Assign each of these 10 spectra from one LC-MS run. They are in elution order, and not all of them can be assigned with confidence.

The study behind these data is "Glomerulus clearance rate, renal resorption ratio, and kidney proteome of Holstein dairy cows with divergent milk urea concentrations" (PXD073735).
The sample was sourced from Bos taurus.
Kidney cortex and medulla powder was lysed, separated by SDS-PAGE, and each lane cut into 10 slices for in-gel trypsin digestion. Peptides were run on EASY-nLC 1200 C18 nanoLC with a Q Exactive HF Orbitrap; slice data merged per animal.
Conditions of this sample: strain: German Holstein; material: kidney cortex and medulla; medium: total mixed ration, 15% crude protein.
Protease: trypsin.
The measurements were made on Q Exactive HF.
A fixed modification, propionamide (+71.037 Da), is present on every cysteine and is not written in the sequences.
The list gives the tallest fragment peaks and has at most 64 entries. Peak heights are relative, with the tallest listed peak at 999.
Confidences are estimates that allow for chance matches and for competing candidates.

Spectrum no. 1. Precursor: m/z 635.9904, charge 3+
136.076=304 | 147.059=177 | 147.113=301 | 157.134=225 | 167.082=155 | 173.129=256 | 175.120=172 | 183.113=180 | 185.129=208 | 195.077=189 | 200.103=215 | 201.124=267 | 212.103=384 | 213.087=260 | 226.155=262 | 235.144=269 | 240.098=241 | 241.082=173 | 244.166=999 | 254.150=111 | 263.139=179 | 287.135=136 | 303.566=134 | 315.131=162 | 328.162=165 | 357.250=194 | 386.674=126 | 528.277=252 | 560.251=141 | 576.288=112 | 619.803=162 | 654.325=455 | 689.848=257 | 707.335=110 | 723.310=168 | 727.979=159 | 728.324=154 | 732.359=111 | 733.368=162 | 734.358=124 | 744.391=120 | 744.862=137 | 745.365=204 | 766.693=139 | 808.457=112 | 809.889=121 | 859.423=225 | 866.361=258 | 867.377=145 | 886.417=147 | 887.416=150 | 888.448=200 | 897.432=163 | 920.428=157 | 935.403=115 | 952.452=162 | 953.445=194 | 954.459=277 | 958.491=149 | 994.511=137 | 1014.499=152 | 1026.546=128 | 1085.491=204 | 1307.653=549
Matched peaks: y1 +K 147.113; y6 808.457; y8 +AD 994.511; y11 +PSE 1307.653; y11^2+ 654.325; y12^2+ +A 689.848; b2 +IS 201.124; b5 +AQQ 528.277; y13-H2O^2+ 744.862; y13-NH3^2+ 745.365; b2-H2O 183.113; b3-H2O 254.150; a2 173.129; a3 244.166; int(SAQ) 287.135; int(AQQ) 328.162; imm(Y) 136.076
Sequence: ISAQQAPSEADLEQYKK - highly likely, 90%
Mods: none
Intensity explained: 37%
Cleavages seen: 6 of 16
Specificity: one end was not made by the enzyme

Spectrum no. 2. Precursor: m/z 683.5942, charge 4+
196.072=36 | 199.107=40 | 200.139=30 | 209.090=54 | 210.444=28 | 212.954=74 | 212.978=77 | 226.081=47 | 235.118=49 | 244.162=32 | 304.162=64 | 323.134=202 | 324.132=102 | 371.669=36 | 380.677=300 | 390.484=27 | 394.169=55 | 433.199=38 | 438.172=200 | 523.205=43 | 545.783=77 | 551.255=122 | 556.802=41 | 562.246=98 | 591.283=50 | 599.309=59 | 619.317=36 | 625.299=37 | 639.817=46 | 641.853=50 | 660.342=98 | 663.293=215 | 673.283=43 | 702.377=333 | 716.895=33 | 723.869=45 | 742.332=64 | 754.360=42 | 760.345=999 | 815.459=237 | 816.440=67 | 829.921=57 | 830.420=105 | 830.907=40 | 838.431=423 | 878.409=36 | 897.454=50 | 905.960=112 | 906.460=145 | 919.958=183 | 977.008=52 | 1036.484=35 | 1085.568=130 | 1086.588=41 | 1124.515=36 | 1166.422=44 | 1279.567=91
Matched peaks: y2 +ER 304.162; y3 +E 433.199; y4 +E 562.246; y5 +T 663.293; y6 +P 760.345; y6^2+ 380.677; y8 +YI 1036.484; y11 +GAD 1279.567; y6-H2O 742.332; y6-H2O^2+ 371.669; b2-H2O 209.090; b3-H2O 323.134; b4-H2O 394.169; b10-H2O 1085.568; b12-H2O^2+ 660.342; b13-H2O^2+ 716.895; b16-H2O^2+ 838.431; b17-H2O^2+ 919.958; b18-NH3^2+ 977.008; a2 199.107; int(PH) 235.118
Sequence: EPNAEVPRPIPHIGADYIPTEEER selected as M+2 - highly likely, 90%
Mods: none
Intensity explained: 55%
Cleavages seen: 7 of 23

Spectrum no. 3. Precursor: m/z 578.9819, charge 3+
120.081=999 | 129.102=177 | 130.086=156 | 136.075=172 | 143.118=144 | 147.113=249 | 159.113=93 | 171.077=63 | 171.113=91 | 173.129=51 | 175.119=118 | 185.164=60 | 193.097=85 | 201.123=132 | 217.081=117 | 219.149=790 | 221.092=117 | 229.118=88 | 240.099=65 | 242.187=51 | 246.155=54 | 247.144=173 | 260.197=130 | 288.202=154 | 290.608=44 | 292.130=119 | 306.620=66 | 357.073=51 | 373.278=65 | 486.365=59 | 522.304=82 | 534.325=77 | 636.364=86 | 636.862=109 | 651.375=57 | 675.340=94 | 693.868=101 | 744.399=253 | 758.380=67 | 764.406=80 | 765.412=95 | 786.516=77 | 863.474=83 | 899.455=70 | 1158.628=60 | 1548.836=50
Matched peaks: y1 +K 147.113; y2 +L 260.197; y3 +L 373.278; y4 +L 486.365; y7 +GKD 786.516; y9^2+ +EQ 522.304; y10 +D 1158.628; y11^2+ +I 636.364; y12^2+ +D 693.868; y13^2+ +T 744.399; b2 +FV 247.144; y1-H2O 129.102; y1-NH3 130.086; y2-H2O 242.187; a2 219.149; int(VT-CO) 173.129; int(VT) 201.123; int(TD) 217.081; int(DI) 229.118; imm(F) 120.081; y11^2+ iso1 636.862
Sequence: FVTDIDEQGKDLLLK selected as M+1 - almost certain, 99%
Mods: none
Intensity explained: 65%
Cleavages seen: 10 of 14

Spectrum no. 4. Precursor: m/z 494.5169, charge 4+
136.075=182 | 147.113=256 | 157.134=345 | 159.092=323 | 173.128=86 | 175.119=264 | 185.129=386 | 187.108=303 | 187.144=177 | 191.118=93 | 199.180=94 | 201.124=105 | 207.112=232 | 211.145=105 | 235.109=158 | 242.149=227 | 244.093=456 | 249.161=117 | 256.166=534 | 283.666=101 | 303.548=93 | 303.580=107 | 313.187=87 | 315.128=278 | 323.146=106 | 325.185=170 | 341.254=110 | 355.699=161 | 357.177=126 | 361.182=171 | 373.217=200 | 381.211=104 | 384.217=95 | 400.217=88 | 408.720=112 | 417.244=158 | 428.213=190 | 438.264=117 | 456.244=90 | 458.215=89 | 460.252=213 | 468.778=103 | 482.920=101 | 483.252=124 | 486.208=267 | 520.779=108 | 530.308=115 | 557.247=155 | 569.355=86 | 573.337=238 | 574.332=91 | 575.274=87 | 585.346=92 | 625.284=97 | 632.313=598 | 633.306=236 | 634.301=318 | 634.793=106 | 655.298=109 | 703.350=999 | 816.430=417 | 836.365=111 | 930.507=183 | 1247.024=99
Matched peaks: y1 +K 147.113; y3 +YA 381.211; y6 +GGH 632.313; y7 +A 703.350; y8 +I 816.430; y8^2+ 408.720; b2 +IA 185.129; b3 +A 256.166; y2-NH3 201.124; y10-NH3^2+ 520.779; a2 157.134; int(IAG) 242.149; int(ALQ) 313.187; int(ADQ) 315.128; int(AGGH) 323.146; int(DQL) 357.177; int(ALQS) 400.217; int(ADQL) 428.213; imm(Y) 136.075
Sequence: IAALQSFADQLIAGGHYAK selected as M+1 - highly likely, 90%
Mods: none
Intensity explained: 43%
Cleavages seen: 7 of 18

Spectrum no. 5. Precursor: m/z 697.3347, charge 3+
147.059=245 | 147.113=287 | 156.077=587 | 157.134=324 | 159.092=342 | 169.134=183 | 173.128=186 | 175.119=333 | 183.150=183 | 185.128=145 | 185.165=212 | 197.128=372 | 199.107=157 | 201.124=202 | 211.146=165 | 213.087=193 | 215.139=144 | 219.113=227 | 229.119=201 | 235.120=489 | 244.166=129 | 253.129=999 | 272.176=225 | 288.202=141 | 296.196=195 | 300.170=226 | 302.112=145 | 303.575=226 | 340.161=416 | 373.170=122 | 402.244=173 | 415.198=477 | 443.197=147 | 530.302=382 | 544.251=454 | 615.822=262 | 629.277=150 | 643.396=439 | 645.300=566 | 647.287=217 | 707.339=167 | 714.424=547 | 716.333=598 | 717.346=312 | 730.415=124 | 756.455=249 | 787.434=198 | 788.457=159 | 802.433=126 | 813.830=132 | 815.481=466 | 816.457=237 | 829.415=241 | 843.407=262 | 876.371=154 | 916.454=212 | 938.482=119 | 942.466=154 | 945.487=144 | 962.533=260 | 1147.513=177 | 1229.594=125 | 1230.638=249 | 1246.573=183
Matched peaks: y1 +H 156.077; y2 +P 253.129; y3 +S 340.161; y5 +GF 544.251; y6 +T 645.300; y7 +A 716.333; y8 +L 829.415; y9 +S 916.454; y11 +GC 1147.513; y12 +V 1246.573; b2 +IW 300.170; b3 +D 415.198; b5 +MT 647.287; b7 +PV 843.407; b8 +V 942.466; y2-H2O 235.120; b5-H2O 629.277; a2 272.176; int(PVV) 296.196; imm(W) 159.092
Sequence: IWDMTPVVGCSLATGFSPH selected as M+1 - almost certain, 99%
Mods: only the fixed ones
Intensity explained: 43%
Cleavages seen: 13 of 18

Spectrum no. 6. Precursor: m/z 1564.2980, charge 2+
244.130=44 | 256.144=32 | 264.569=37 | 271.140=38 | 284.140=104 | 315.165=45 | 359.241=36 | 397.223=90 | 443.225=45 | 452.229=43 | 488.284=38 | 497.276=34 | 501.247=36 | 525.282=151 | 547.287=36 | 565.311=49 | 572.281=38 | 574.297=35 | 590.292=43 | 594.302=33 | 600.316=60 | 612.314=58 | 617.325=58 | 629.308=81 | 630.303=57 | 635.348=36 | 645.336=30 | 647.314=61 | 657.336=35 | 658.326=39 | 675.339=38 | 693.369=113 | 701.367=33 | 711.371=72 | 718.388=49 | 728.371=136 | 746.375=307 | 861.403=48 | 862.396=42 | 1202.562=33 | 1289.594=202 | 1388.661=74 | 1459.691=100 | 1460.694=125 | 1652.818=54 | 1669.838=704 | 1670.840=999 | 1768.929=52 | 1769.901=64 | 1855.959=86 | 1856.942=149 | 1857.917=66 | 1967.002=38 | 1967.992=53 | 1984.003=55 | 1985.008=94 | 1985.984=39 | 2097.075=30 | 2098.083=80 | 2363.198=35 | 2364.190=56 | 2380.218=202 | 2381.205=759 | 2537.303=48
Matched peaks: y3 +LAR 359.241; y4 +E 488.284; y5 +E 617.325; y7 +DE 861.403; y10 +NNI 1202.562; y11 +S 1289.594; y12 +V 1388.661; y13 +A 1459.691; y15 +PI 1669.838; y16 +V 1768.929; y17 +S 1855.959; y18 +Q 1984.003; y19 +L 2097.075; b3 +TAA 244.130; b4 +A 315.165; b5 +Q 443.225; b6 +F 590.292; b7 +G 647.314; b8 +V 746.375; b23 2380.218; y15-NH3 1652.818; y18-NH3 1967.002; b6-H2O 572.281; b7-H2O 629.308; b8-H2O 728.371; b23-NH3 2363.198; a8 718.388; int(PW-CO) 256.144; int(AAQ) 271.140; int(PW) 284.140; int(PWL) 397.223; int(PWLQ) 525.282; int(PWLQS) 612.314; y13 iso1 1460.694; y15 iso1 1670.840; y18-NH3 iso1 1967.992; y18 iso1 1985.008; y19 iso1 2098.083; b23-NH3 iso1 2364.190; b23 iso1 2381.205
Sequence: TAAAQFGVPWLQSVPIAVSNNIDEEELAR selected as M+2 - about even, 60%; or TAAAQFGVPWLQ(deam)SVPIAVSNNIDEEELAR selected as M+1 - about even, 40%
A deamidated peptide is hard to tell from a heavier isotope of the unmodified one.

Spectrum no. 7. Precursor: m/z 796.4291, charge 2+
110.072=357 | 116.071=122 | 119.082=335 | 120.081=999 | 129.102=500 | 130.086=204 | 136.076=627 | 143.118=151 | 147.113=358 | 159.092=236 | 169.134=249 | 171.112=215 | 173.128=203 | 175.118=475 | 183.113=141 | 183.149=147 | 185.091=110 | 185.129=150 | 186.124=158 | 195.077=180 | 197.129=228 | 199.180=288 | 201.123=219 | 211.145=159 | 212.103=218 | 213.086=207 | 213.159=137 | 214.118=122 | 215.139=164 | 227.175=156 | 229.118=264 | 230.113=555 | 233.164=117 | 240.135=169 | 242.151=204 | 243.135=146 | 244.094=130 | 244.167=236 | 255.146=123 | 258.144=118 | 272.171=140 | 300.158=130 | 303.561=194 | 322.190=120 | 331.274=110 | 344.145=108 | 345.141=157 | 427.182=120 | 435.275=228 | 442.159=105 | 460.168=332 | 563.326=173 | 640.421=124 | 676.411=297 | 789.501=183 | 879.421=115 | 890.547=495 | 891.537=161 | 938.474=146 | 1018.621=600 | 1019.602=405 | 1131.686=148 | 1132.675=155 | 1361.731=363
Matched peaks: y1 +R 175.118; y2 +F 322.190; y3 +L 435.275; y4 +Q 563.326; y5 +L 676.411; y6 +I 789.501; y7 +T 890.547; y8 +Q 1018.621; y9 +I 1131.686; y11 +DD 1361.731; b2 +TQ 230.113; b3 +D 345.141; b4 +D 460.168; b2-H2O 212.103; b2-NH3 213.086; b4-H2O 442.159; int(DDI) 344.145; imm(F) 120.081
Sequence: TQDDIQTILQLFR selected as M+1 - almost certain, 99%
Mods: none
Intensity explained: 38%
Cleavages seen: 11 of 12

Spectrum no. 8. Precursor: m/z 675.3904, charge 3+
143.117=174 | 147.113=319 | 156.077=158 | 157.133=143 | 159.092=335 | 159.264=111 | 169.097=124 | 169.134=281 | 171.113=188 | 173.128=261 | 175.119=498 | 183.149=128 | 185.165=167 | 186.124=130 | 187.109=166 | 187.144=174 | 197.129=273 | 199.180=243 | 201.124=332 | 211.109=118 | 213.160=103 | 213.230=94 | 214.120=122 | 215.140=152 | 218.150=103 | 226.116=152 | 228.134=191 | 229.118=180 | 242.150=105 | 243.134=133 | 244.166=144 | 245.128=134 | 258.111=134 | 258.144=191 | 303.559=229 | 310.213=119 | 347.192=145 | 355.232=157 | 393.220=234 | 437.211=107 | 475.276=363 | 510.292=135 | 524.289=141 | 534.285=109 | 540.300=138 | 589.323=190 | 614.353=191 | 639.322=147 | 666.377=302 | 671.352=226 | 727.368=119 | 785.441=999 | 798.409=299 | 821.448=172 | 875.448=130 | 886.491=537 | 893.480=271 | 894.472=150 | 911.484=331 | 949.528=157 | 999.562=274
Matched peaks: y1 +K 147.113; y3 +AE 347.192; y5 +LE 589.323; y7 +PV 785.441; y7^2+ 393.220; y8 +T 886.491; y9 +I 999.562; b2 +QL 242.150; b3 +L 355.232; b6 +WGE 727.368; b7 +A 798.409; b8 +L 911.484; y2-H2O 258.144; y6-NH3 671.352; b4-NH3 524.289; b8-H2O 893.480; b8-NH3 894.472; int(PVL) 310.213; int(PVLEA) 510.292; imm(W) 159.092
Sequence: QLLWGEALLITPVLEAEK selected as M+1 - almost certain, 99%
Mods: none
Intensity explained: 42%
Cleavages seen: 11 of 17

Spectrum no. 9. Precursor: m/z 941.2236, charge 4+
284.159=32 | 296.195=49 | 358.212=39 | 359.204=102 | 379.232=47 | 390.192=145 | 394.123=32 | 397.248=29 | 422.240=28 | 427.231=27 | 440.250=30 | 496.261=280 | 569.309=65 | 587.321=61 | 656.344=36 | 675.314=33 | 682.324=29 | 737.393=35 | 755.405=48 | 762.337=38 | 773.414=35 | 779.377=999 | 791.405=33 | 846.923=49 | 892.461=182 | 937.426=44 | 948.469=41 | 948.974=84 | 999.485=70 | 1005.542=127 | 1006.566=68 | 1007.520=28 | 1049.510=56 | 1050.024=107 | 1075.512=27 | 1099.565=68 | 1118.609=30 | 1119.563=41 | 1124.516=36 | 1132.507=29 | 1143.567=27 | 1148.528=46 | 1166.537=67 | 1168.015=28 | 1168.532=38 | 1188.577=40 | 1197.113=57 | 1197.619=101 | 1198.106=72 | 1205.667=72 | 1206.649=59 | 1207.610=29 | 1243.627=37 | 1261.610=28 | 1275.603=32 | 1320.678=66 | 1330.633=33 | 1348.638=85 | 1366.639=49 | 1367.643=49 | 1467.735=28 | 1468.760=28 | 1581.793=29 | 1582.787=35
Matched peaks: y3 +PSR 359.204; y4 +H 496.261; y6 +AD 682.324; y7 +P 779.377; y7^2+ 390.192; y8 +I 892.461; y9 +L 1005.542; y10 +L 1118.609; y11 +S 1205.667; y12 +D 1320.678; y13 +F 1467.735; y14 +N 1581.793; y14^2+ 791.405; y16^2+ +WQ 948.469; y18^2+ +TT 1049.510; y21^2+ +PVV 1197.113; b5 440.250; b6 +F 587.321; b8 +SV 773.414; b11 +YDD 1166.537; b13 +LS 1366.639; y15-NH3^2+ 846.923; b5-H2O 422.240; b6-H2O 569.309; b7-H2O 656.344; b8-H2O 755.405; b11-H2O 1148.528; b12-H2O 1261.610; b13-H2O 1348.638; int(SPV) 284.159; int(PVV) 296.195; int(PLF) 358.212; int(YDD) 394.123; y16^2+ iso1 948.974; y21^2+ iso1 1197.619; b13 iso1 1367.643; y14 iso1 1582.787
Sequence: AGTPLFSVYDDLSPVVTTWQNFDSLLIPADHPSR selected as M+3 - highly likely, 95%
Mods: none
Intensity explained: 74%
Cleavages seen: 18 of 33

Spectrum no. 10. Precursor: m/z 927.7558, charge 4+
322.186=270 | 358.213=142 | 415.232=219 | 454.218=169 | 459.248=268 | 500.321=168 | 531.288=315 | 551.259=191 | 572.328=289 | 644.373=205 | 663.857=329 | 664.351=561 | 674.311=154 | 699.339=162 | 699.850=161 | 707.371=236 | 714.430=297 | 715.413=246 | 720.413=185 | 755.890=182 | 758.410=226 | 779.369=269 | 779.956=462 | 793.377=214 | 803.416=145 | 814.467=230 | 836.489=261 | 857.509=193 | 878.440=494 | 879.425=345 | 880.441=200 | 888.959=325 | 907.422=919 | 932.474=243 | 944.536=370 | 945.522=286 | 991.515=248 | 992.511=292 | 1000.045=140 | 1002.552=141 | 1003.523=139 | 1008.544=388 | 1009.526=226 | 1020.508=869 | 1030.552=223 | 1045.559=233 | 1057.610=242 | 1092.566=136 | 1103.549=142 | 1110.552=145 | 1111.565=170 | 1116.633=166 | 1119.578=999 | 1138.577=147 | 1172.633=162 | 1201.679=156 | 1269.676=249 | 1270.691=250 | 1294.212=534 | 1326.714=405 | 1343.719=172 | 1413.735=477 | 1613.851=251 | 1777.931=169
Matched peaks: y3 +HFR 459.248; y4 +L 572.328; y7 +TAI 857.509; y8 +S 944.536; y9 +L 1057.610; y10 +D 1172.633; y11 +P 1269.676; y12 +G 1326.714; y12^2+ 663.857; y13 +S 1413.735; y13^2+ 707.371; y15 +SL 1613.851; y16^2+ +Y 888.959; y17^2+ +L 945.522; y19^2+ +GL 1030.552; y24^2+ 1294.212; b3 +AHL 322.186; b5 +ND 551.259; b6 +L 664.351; b7 +E 793.377; b8 +N 907.422; b8^2+ 454.218; b9 +I 1020.508; b10 +V 1119.578; y16-NH3^2+ 880.441; b14-H2O^2+ 758.410; a8 879.425; a9 992.511; int(PFL) 358.213; int(PFLG) 415.232
Sequence: AHLNDLENIVPFLGIGLLYSLSGPDLSTAILHFR selected as M+2 - almost certain, 99%
Mods: none
Intensity explained: 59%
Cleavages seen: 20 of 33